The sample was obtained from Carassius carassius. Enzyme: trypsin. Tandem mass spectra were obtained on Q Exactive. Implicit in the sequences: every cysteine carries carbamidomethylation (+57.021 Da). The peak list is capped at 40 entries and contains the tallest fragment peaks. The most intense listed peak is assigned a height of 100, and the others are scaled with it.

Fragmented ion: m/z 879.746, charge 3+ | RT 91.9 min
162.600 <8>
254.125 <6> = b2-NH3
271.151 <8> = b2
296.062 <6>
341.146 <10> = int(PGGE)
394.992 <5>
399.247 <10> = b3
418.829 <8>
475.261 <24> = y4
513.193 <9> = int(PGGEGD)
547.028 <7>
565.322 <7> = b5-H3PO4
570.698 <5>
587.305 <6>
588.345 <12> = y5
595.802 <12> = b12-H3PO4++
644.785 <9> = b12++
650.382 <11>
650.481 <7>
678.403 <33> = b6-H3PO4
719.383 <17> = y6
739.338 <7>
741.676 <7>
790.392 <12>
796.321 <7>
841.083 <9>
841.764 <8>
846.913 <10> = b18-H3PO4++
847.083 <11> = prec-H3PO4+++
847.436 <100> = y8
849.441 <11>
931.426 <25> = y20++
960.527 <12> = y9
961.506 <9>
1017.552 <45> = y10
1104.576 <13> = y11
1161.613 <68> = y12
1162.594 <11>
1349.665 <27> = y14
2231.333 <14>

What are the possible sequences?
1. NRKPS[Phospho]LPGGEGDGMGSGLGAMITQAR (almost certain, 99%)

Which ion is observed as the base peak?
m/z 847.436 represents y8, namely the last 8 residues (GAMITQAR), charge 1+.

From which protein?
Rho GTPase-activating protein 39 (arhgap39, A0A6P6RKM4, Carassius auratus), residues 409 to 434.

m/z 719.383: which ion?
The annotation at m/z 719.383 is y6, which stands for the last 6 residues (MITQAR), charge 1+.

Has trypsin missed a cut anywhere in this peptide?
Uncut after R2; total 1.